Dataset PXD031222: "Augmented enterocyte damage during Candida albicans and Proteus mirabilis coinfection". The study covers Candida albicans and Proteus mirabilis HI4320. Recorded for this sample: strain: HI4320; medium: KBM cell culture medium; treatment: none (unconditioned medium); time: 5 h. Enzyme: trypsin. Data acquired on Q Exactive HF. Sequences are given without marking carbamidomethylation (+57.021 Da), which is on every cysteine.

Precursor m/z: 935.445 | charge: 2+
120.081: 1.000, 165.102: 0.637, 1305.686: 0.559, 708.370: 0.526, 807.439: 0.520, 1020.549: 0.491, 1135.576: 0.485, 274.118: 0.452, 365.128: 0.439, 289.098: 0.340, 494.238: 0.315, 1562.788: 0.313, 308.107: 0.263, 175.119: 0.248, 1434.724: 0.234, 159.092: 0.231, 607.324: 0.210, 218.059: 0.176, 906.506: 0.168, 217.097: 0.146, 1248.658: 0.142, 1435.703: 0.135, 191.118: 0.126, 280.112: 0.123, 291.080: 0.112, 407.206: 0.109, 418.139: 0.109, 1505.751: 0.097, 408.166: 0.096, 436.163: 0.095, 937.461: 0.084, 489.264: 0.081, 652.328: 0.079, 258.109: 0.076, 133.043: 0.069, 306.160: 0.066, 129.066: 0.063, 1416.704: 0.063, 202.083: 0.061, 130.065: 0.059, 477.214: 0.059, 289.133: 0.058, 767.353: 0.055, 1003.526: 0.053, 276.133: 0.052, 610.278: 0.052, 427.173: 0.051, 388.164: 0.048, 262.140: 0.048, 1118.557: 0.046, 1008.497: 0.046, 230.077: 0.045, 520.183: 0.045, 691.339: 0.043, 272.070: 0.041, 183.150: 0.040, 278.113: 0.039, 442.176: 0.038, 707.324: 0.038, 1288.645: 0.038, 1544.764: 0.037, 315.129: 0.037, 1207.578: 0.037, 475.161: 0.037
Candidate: FCGAEGLDNVVTLSTMR (0.99)
Mods: only the fixed ones | Formula: C78H128N22O27S2 | Matched intensity: 72% | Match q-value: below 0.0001 | Protein match: Thiol peroxidase (tpx, B4EWJ8) | Location: 94-110
Peak annotations: {"immonium F": 120.08, "y12": 1305.69, "y6": 708.37, "y7": 807.44, "y9": 1020.55, "y10": 1135.58, "b3": 365.13, "internal CGA": 289.10, "y4": 494.24, "y15": 1562.79, "b2": 308.11, "y1": 175.12, "y13": 1434.72, "y5": 607.32, "internal CG": 218.06, "y8": 906.51, "y11": 1248.66, "a2": 280.11, "y3": 407.21, "internal CGAE": 418.14, "y14": 1505.75, "b4": 436.16, "internal GAE": 258.11, "immonium C(cam)": 133.04, "y2": 306.16, "internal GA": 129.07, "y13-H2O": 1416.70, "y4-NH3": 477.21, "y2-NH3": 289.13, "y9-NH3": 1003.53, "y10-NH3": 1118.56, "internal DN": 230.08, "y6-NH3": 691.34, "y12-NH3": 1288.65, "y15-H2O": 1544.76, "internal GAEG": 315.13}
Probable co-eluting peptide: NSWGFAAQAGLDYNLDK, charge 2, m/z 935.44; its peaks: b2 202.08, y2 262.14, b3 388.16, y4 489.26, y5 652.33, y6 767.35, y8 937.46, y9 1008.50